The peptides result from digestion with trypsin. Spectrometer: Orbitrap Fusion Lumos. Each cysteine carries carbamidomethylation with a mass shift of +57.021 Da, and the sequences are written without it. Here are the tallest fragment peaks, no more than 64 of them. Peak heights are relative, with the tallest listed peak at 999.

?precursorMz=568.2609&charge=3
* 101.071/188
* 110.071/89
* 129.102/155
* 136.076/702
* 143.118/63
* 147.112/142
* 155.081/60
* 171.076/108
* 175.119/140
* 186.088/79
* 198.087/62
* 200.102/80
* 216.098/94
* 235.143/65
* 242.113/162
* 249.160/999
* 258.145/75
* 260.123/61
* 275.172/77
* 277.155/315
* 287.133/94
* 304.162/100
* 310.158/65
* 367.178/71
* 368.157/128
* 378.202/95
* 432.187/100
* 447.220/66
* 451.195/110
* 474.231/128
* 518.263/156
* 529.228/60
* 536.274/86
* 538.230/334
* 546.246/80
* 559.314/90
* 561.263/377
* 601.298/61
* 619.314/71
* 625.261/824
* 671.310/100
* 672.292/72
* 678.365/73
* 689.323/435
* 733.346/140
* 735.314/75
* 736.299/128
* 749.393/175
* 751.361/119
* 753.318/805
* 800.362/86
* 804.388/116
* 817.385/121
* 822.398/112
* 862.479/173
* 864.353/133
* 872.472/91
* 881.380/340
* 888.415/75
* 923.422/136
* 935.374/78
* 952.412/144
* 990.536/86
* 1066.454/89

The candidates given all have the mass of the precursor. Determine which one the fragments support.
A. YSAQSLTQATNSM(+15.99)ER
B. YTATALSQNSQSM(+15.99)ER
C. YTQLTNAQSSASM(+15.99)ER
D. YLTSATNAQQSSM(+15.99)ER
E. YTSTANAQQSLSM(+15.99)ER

D fits best.

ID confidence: confident
What each peak is:
101.071,imm(Q)
136.076,imm(Y)
175.119,y(1)
186.088,NA internal
198.087,TN-H2O internal
200.102,AQ internal
216.098,TN internal
242.113,TSA-H2O internal
249.160,a(2)
260.123,TSA internal
277.155,b(2)
287.133,y(2)-NH3
304.162,y(2)
368.157,y(6)-H2O^2
378.202,b(3)
432.187,y(7)-H2O^2
447.220,b(4)-H2O
451.195,y(3)
474.231,y(4)-CH4SO
518.263,b(5)-H2O
536.274,b(5)
538.230,y(4)
561.263,y(5)-CH4SO
619.314,b(6)-H2O
625.261,y(5)
689.323,y(6)-CH4SO
733.346,b(7)-H2O
735.314,y(6)-H2O
736.299,y(6)-NH3
751.361,b(7)
753.318,y(6)
804.388,b(8)-H2O
822.398,b(8)
864.353,y(7)-NH3
881.380,y(7)
888.415,y(8)-CH4SO
935.374,y(8)-NH3
952.412,y(8)
1066.454,y(9)